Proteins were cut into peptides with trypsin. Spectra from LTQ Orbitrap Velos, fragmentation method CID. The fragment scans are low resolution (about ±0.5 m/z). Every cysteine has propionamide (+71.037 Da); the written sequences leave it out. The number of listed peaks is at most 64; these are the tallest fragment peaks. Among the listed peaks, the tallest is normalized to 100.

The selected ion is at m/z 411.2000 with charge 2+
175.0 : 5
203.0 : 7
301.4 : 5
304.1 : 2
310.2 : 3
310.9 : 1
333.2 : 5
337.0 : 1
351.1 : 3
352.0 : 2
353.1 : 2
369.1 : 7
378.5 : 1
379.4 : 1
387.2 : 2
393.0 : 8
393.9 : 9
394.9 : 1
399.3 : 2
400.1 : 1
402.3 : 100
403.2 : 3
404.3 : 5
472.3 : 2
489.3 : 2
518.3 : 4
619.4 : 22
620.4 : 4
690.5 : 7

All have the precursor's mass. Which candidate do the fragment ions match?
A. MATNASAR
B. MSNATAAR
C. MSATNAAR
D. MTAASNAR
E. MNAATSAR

MATNASAR, candidate A. b and y ions matched: 10 for A, 5 for B, 2 for C, 4 for D and 4 for E.

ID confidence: near certain, 99%
Peak labels: b2 = 203.0, b3 = 304.1, y6++ = 310.2, y3 = 333.2, parent-H2O++ = 402.3, y4 = 404.3, b5 = 489.3, y5 = 518.3, y6 = 619.4, y6 isotope = 620.4, y7 = 690.5